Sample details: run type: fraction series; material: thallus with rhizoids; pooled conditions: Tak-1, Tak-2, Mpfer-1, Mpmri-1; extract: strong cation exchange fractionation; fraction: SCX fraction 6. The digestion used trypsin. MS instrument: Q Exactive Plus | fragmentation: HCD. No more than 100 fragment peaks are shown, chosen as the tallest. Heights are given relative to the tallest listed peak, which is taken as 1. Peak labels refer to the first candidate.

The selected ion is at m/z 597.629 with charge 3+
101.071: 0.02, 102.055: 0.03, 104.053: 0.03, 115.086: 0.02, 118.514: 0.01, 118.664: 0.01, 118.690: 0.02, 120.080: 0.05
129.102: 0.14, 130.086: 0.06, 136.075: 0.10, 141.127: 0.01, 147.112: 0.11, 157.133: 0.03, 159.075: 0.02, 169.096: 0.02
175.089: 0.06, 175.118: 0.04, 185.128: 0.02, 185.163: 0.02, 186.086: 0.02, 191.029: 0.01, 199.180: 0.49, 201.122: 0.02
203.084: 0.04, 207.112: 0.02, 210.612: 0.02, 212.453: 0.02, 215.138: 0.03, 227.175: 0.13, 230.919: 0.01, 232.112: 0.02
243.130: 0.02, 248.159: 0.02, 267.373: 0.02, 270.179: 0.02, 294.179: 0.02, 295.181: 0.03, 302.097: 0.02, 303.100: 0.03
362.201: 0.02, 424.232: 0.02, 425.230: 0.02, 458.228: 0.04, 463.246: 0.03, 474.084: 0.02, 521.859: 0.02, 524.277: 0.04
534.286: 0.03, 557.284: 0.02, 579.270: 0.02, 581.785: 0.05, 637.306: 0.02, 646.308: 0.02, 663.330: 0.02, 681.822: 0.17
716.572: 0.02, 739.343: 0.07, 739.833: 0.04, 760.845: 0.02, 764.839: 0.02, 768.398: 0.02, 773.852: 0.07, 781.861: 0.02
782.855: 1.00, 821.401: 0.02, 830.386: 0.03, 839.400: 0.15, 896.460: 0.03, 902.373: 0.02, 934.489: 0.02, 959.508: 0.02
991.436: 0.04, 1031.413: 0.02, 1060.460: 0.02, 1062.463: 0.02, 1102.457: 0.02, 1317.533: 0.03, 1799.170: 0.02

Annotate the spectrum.
147.11 is y1 +K, 248.16 is y2 +T, 362.20 is y4 +GG, 463.25 is y5 +T, 534.29 is y6 +A, 663.33 is y7 +E, 524.28 is y10++ +RVE, 581.79 is y11++ +D, 646.31 is y12++ +E, 681.82 is y13++ +A, 739.34 is y14++ +D, 782.86 is y15++ +S, 839.40 is y16++ +I, 227.18 is b2 +II, 129.10 is y1-H2O, 130.09 is y1-NH3, 637.31 is y12-H2O++, 773.85 is y15-H2O++, 830.39 is y16-H2O++, 199.18 is a2, 159.08 is int TG, 201.12 is int IS, 102.06 is imm E

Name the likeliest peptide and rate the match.
- IISDAEDRVEEATGGTK	99%

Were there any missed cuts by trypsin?
1, located after R8.